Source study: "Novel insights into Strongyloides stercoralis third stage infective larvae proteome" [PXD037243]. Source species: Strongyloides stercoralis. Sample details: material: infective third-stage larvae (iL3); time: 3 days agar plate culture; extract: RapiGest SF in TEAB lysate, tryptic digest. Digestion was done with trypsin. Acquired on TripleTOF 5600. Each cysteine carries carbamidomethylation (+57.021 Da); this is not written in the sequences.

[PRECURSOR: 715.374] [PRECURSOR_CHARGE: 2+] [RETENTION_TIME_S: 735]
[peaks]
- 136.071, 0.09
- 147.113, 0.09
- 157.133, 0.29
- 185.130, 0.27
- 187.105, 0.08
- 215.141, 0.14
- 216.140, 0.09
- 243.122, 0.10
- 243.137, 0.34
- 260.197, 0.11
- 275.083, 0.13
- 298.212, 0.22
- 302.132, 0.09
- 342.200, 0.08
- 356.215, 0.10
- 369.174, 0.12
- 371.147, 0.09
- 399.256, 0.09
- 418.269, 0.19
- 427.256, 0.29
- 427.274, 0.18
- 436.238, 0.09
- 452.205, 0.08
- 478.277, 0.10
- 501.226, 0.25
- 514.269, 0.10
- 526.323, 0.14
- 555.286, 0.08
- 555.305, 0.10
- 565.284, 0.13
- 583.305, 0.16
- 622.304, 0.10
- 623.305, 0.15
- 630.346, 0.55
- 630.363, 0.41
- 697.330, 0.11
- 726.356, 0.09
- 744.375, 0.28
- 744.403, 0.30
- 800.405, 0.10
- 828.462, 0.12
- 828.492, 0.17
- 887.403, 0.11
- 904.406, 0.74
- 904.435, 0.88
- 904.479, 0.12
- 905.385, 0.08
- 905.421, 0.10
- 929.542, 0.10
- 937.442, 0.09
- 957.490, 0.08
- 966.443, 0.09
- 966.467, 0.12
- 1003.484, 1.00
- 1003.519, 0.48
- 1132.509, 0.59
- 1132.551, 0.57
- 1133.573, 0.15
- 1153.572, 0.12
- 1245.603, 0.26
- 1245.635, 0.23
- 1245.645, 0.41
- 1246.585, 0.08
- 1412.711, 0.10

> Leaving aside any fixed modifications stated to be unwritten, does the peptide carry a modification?
No reportable modification.

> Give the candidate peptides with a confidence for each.
AILEVCNPDSALK (high)

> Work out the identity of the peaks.
147.113: y1+
260.197: y2+
418.269: y4+
630.346: y6+
744.375: y7+
904.406: y8+
1003.484: y9+
1132.551: y10+
1245.603: y11+
623.305: y11++
185.130: b2+
298.212: b3+
427.256: b4+
526.323: b5+
800.405: b7+
887.403: y8-NH3+
157.133: a2+
275.083: int(CN)
342.200: int(LEV)
356.215: int(ILE)

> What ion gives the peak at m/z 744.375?
Ion y7+ is the peak at m/z 744.375: the last 7 residues (NPDSALK), charge 1+.

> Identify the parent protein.
PKS_ER domain-containing protein (A0A0K0E664), residues 350 to 362.

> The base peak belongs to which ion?
The peak at m/z 1003.484 comes from y9+, that is, the last 9 residues (VCNPDSALK), charge 1+.

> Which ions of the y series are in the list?
y1, y2, y4, y6, y7, y8, y9, y10 and y11.